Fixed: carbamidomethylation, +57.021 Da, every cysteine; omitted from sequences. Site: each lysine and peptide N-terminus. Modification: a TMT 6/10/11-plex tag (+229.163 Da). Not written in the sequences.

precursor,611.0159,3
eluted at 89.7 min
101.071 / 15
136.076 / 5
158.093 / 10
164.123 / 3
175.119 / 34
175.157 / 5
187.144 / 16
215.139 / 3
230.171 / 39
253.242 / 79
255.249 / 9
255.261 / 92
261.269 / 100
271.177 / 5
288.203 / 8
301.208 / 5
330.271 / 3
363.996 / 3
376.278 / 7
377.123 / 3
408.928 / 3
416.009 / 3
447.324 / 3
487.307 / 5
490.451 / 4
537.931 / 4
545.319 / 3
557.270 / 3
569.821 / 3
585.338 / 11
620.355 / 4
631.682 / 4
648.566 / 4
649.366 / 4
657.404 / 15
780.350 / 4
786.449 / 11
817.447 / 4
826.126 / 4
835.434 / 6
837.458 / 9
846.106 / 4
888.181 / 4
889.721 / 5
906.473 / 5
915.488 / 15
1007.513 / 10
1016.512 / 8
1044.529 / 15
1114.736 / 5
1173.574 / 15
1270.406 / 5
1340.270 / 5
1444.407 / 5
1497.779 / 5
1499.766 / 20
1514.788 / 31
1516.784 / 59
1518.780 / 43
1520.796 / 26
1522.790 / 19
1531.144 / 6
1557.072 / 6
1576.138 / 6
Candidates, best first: {"AKEEEELQQLR": "99%"}
Matched intensity: 21%
Source protein: Troponin T, fast skeletal muscle (MGAL_10B040486, A0A8B6H8S1)
Assigned peaks: 101.071 = Q immonium; 158.093 = y1-NH3; 175.119 = y1; 230.171 = intact tag; 271.177 = y2-NH3; 288.203 = y2; 301.208 = b1; 657.404 = y5; 786.449 = y6; 915.488 = y7; 1044.529 = y8; 1173.574 = y9

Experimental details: Species: Mytilus galloprovincialis. Conditions of this sample: run type: fraction series; material: gills; mixed conditions: control, solvent control (acetone) and TDCPP 10 µg/L at 7 and 28 days; extract: high pH reversed-phase peptide fraction; fraction: fraction 2. Cleavage enzyme: trypsin. Which instrument? LTQ Orbitrap Elite.